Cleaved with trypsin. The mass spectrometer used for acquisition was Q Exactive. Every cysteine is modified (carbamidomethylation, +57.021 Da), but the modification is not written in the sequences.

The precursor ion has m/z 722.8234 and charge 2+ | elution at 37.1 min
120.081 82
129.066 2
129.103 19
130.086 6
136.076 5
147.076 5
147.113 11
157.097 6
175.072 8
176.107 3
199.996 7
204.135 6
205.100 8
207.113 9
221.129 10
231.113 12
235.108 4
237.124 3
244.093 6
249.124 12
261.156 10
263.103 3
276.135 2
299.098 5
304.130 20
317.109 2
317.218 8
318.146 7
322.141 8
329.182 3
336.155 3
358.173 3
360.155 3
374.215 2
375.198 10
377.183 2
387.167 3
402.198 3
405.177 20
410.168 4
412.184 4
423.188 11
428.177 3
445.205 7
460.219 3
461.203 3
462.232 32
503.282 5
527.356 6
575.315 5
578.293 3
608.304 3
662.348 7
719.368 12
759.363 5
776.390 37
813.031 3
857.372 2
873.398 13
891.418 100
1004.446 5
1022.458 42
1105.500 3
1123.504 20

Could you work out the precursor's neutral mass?
1443.632 Da, found by subtracting 1.00728 from the m/z and multiplying the difference by 2.

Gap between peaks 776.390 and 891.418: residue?
gap=115.028; residue=asparagine (N) with deamidation; residue mass=115.027

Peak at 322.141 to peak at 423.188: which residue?
The spacing comes out at 101.047. That corresponds to threonine (T), residue mass 101.048.

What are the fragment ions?
120.081: imm. F, 129.103: y1-H2O, 130.086: y1-NH3, 147.076: a2, 147.113: y1, 175.072: b2, 207.113: internal SF-CO, 221.129: internal FT-CO, 231.113: internal FT-H2O, 235.108: internal SF, 249.124: internal FT, 261.156: y2, 304.130: b3-H2O, 317.109: internal N[Deamidated]GGS, 318.146: internal SFT-H2O, 322.141: b3, 336.155: internal SFT, 358.173: y3-NH3, 375.198: y3, 402.198: internal SISN, 405.177: b4-H2O, 423.188: b4, 445.205: y4-NH3, 462.232: y4, 575.315: y5, 662.348: y6, 719.368: y7, 759.363: y8-NH3, 776.390: y8, 891.418: y9, 1004.446: y10-H2O, 1022.458: y10, 1105.500: y11-H2O, 1123.504: y11

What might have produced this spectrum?
SSFTMN[Deamidated]GGSISNNK, probability 0.99